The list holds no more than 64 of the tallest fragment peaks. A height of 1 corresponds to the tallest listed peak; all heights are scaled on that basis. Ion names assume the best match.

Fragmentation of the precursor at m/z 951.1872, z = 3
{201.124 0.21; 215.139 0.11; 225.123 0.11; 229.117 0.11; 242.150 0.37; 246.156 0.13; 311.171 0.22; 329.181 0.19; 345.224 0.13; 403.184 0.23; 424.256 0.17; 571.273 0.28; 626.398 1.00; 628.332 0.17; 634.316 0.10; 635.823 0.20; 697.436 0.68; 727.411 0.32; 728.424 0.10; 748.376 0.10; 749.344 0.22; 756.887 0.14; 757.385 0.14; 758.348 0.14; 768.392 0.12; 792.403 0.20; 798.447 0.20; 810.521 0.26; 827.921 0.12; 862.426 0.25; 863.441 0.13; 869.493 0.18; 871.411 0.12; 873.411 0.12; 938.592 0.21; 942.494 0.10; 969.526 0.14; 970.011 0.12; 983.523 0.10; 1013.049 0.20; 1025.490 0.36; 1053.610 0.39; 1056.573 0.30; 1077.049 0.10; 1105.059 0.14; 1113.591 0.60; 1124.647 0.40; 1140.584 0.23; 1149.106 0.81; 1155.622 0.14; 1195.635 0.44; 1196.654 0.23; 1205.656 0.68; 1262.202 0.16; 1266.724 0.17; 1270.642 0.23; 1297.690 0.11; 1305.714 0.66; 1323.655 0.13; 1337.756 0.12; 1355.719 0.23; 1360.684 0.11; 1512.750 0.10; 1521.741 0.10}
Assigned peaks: none
Matches: none found

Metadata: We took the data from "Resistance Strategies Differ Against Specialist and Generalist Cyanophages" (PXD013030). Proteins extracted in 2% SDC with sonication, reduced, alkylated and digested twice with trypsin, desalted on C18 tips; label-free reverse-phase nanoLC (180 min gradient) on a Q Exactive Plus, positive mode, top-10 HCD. The sample: organism: Synechococcus; treatment: cyanophage infection. Protein cleavage by trypsin. Peptide fragmentation: HCD.